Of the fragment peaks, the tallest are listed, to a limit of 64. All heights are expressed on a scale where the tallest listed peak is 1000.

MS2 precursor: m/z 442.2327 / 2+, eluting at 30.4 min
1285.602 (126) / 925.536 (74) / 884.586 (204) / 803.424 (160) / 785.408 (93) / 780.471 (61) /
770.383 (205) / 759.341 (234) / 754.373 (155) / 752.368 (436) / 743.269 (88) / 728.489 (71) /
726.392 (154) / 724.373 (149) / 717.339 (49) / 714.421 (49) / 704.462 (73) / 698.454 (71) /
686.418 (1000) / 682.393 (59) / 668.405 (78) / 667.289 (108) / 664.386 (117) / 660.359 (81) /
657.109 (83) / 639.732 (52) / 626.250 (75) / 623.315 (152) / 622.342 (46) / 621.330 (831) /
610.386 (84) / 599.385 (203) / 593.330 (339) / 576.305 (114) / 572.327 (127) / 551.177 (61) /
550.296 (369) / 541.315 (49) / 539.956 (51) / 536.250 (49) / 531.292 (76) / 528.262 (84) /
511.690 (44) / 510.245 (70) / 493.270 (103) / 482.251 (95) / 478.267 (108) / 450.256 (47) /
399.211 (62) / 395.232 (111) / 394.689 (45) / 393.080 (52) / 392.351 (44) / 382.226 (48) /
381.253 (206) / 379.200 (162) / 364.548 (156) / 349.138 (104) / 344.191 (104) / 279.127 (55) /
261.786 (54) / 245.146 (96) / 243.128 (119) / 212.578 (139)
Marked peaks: 528.262 [y(5)], 770.383 [y(7) +EI], 243.128 [b(2) +LE], 493.270 [b(4) +IH], 550.296 [b(5) +G], 621.330 [b(6) +A], 752.368 [b(7) +M], 593.330 [a(6)], 724.373 [a(7)], 379.200 [internal-IHGA], 622.342 [b(6) iso1]
Proposed peptide: LEIHGAML (confidence 99%)
Formula: C39H66N10O11S
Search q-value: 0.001
Organism: Homo sapiens
Measured neutral mass: 882.451 Da

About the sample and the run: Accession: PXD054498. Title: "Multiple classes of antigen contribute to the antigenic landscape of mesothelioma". The sample analysed here came from Homo sapiens. Experimental condition: material: pleural effusion cells; clinical group: epithelioid malignant pleural mesothelioma; extract: HLA class I peptides (W6/32 immunoprecipitation). Enzyme: none (no digestion step). Note that the instrument was Bruker Daltonics timsTOF series.